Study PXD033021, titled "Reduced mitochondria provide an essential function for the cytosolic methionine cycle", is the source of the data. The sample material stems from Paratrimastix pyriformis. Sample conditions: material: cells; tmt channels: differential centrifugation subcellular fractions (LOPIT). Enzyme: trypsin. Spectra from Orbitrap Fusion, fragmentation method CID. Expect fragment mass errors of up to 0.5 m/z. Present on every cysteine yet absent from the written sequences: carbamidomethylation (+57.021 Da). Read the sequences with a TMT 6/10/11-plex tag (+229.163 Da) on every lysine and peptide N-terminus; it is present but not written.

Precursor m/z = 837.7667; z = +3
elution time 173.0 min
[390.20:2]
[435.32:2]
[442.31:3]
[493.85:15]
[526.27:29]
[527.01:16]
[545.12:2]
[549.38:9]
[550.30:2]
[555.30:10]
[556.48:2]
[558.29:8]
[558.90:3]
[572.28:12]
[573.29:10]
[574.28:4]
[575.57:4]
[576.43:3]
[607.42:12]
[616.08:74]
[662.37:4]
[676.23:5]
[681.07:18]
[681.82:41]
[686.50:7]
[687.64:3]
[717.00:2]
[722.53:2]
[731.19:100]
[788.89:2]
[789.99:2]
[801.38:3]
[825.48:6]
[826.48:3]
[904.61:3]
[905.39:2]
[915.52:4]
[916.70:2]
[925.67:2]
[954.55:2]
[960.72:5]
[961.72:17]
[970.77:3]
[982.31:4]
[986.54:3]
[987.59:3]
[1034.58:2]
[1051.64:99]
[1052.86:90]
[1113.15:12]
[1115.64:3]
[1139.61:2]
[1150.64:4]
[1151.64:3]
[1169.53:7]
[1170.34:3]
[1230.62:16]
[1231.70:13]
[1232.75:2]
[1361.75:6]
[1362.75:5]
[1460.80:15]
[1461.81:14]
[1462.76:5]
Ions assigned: 435.32 (y3 +FIR), 549.38 (y4 +N), 662.37 (y5 +L), 825.48 (y6 +Y), 954.55 (y7 +E), 1051.64 (y8 +P), 526.27 (y8²⁺), 1150.64 (y9 +V), 442.31 (b2 +VL), 686.50 (b4 +IM), 801.38 (b5 +D), 915.52 (b6 +N), 986.54 (b7 +A), 493.85 (b7²⁺), 1115.64 (b8 +E), 1230.62 (b9 +D), 616.08 (b9²⁺), 1361.75 (b10 +M), 681.82 (b10²⁺), 1460.80 (b11 +V), 731.19 (b11²⁺), 925.67 (b14²⁺ +PEY), 1034.58 (y8-NH3), 789.99 (y13-H2O²⁺), 550.30 (y4 13C), 687.64 (b4 13C), 826.48 (y6 13C), 916.70 (b6 13C), 1151.64 (y9 13C), 1231.70 (b9 13C), 1362.75 (b10 13C), 1461.81 (b11 13C)
ID: VLIMDNAEDMVPEYLNFIR
Assignment confidence: firm, 99%
Modified residues: only the fixed ones
Formula: C110[13C]4H180N25[15N]O33S2
Precursor error: +1.2 ppm
Bonds covered: 14 of 18
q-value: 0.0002
Residues the ladder does not order: V1-L2, I3-M4, F17-R19